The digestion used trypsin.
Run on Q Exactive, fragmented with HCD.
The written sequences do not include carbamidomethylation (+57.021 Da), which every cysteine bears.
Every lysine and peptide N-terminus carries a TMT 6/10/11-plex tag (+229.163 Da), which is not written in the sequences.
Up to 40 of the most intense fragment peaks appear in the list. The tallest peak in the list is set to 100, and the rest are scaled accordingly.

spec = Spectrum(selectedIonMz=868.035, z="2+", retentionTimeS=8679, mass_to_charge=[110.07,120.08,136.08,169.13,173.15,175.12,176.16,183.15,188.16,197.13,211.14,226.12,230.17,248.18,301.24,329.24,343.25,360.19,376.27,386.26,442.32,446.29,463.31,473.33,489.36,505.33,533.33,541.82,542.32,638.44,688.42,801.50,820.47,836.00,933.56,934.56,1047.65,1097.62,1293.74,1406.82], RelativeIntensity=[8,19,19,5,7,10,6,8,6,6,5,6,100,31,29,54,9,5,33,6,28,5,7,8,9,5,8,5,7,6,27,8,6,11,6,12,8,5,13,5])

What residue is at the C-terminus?
Lysine, symbol K.

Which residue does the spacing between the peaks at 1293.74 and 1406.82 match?
The distance between the peaks is 113.08, which fits the residue mass of leucine or isoleucine (L/I), 113.08.

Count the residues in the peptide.
11 residues.

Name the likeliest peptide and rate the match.
VLPVYMNSLLK
Estimated confidence: 99%

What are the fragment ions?
- 376.27: y1
- 489.36: y2
- 934.56: y6
- 1097.62: y7
- 1293.74: y9
- 1406.82: y10
- 329.24: b1
- 442.32: b2
- 638.44: b4
- 801.50: b5
- 301.24: a1
- 360.19: int. PVY
- 136.08: imm(Y)
- 230.17: whole tag

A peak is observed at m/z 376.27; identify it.
m/z 376.27 is y1: the last residue (K), charge 1+.